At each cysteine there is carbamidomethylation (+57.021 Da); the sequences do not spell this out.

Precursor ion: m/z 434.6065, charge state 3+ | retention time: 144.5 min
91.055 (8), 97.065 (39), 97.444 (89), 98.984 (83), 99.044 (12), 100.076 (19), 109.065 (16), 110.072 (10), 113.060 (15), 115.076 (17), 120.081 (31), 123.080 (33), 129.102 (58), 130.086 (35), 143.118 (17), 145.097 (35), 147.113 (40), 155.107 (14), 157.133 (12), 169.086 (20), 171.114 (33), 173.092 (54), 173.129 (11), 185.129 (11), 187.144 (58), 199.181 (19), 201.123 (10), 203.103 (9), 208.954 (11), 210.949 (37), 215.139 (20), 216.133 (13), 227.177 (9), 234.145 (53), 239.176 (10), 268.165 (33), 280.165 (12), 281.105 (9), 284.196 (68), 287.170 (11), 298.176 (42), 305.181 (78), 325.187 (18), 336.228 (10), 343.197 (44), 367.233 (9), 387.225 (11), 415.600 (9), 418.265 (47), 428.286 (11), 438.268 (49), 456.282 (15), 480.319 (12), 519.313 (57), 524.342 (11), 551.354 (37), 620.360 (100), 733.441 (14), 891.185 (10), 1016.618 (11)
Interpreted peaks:
| m/z | ion |
|---|---|
| 620.360 | y6 |
| 305.181 | y3 |
| 284.196 | int IGI |
| 129.102 | y1-18 |
| 187.144 | int TI-28 |
| 519.313 | y5 |
| 173.092 | b2 |
| 234.145 | y2 |
| 438.268 | b5-18 |
| 418.265 | y4 |
| 343.197 | b4 |
| 147.113 | y1 |
| 551.354 | b6-18 |
| 145.097 | a2 |
| 130.086 | y1-17 |
| 171.114 | int IG |
| 268.165 | b3-18 |
| 215.139 | int TI |
| 199.181 | int IL-28 |
| 325.187 | b4-18 |
| 143.118 | int IG-28 |
| 456.282 | b5 |
| 733.441 | y7 |
| 216.133 | y2-18 |
| 157.133 | int IA-28 |
| 287.170 | y3-18 |
| 428.286 | a5 |
| 387.225 | int TTIA |
| 185.129 | int IA |
| 201.123 | y4-17^2 |
| 203.103 | int TT |
| 227.177 | int IL |
Assignment: ATIGILITTIASK (confidence 99%)
Theoretical neutral mass: 1300.7966 Da
Error: +0.8 ppm
Intensity explained: 64%
Cleavages seen: 10 of 12
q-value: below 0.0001
Species: Mus musculus
Neutral mass: 1300.798 Da
Residues whose order the peaks leave open: A1-T2, I3-G4

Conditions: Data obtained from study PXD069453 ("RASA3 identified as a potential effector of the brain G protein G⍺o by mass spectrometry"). Organism: Mus musculus. Sample details: material: whole brain lysate immunoprecipitate; treatment: anti-Gαo IP, GDP; dose: 100 µM nucleotide; extract: gel plug in-gel tryptic digest. For digestion, trypsin was used. Mass spectrometer: Q Exactive Plus. Fragmentation method: HCD.